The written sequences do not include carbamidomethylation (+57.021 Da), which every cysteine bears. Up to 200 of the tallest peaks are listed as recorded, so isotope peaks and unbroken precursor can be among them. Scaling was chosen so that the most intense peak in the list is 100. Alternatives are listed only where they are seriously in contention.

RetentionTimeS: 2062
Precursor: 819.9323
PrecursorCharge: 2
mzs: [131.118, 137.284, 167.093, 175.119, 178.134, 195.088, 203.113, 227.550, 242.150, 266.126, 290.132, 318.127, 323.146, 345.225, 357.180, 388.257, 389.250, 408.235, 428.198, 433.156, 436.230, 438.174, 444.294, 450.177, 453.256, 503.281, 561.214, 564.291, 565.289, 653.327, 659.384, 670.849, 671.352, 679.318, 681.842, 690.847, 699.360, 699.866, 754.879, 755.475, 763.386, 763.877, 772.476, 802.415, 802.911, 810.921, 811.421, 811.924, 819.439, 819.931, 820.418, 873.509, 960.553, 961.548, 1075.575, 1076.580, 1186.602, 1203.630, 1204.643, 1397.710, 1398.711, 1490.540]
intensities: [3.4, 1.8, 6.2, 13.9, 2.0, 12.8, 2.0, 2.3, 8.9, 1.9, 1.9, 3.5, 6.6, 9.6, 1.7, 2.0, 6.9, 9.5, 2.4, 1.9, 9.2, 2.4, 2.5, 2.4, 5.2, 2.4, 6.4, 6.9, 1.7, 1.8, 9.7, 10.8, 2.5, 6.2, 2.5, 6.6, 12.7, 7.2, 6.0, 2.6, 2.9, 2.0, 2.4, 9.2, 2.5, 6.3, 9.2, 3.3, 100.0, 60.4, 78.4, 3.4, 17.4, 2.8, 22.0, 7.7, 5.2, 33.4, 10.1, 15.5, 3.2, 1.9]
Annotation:
- internal-GH-CO, 167.093
- y1, 175.119
- internal-GH, 195.088
- b2, 242.150
- internal-HQ, 266.126
- internal-QGH, 323.146
- y3, 345.225
- a4, 408.235
- b4, 436.230
- internal-GHQD, 438.174
- y4, 444.294
- b5, 564.291
- b5 13C, 565.289
- y6, 659.384
- y12++, 670.849
- y12++ 13C, 671.352
- b6, 679.318
- y13-NH3++, 690.847
- y13++, 699.360
- y13++ 13C, 699.866
- y14-NH3++, 754.879
- y14++, 763.386
- y7, 772.476
- precursor-H2O++, 810.921
- precursor-NH3++, 811.421
- precursor-NH3++ 13C, 811.924
- precursor++, 819.931
- y8, 873.509
- y9, 960.553
- y9 13C, 961.548
- y10, 1075.575
- y10 13C, 1076.580
- y11-NH3, 1186.602
- y11, 1203.630
- y11 13C, 1204.643
- y13, 1397.710
- y13 13C, 1398.711
Rank 1: LQGHQDSTLSQVGLR
Confidence: firm
Other possibilities: -
Modifications: none
Mass error: +0.9 ppm
Share of listed intensity explained: 59%
Bonds covered: 12 of 14
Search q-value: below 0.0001
Order not shown by the fragments: S10-Q11, G13-L14

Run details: The sample comes from Myxococcus xanthus DK 1622. Sample details: strain: DK1622 derivative. Proteolytic enzyme: trypsin. Measured on Q Exactive.